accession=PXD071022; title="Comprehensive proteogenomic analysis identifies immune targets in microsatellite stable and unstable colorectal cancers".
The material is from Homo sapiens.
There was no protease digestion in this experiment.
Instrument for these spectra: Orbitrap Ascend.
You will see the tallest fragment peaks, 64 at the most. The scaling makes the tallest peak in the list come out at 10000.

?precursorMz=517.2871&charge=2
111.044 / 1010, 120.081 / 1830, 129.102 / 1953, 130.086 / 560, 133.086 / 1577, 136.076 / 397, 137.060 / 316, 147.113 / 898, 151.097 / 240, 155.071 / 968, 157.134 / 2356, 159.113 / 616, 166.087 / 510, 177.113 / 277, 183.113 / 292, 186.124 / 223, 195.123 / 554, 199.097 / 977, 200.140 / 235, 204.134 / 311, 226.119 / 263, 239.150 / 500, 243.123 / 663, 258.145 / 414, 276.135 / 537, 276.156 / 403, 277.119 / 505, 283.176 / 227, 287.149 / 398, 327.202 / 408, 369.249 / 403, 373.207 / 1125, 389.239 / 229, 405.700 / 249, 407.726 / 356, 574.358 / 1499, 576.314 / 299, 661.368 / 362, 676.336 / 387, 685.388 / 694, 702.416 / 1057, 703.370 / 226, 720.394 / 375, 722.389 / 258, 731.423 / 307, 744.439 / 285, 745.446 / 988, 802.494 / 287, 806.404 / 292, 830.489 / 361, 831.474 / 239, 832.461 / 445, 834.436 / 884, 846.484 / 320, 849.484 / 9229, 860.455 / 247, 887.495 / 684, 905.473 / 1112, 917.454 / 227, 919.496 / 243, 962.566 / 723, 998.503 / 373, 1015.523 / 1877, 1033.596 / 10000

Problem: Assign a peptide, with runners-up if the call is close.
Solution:
  KANFSLPEK	99%

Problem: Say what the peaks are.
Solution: 120.081 (Imm-F) | 129.102 (y1-H2O) | 130.086 (y1-NH3) | 147.113 (y1) | 183.113 (b2-NH3) | 200.140 (b2) | 258.145 (y2-H2O) | 276.156 (y2) | 373.207 (y3) | 661.368 (b6) | 703.370 (y6-NH3) | 720.394 (y6) | 834.436 (y7) | 905.473 (y8)
Apparently also in the isolation window: AIFQGKLEK, 2+, precursor 517.31. Ions: 389.239 (y3) | 574.358 (y5) | 702.416 (y6) | 849.484 (y7) | 887.495 (b8) | 962.566 (y8)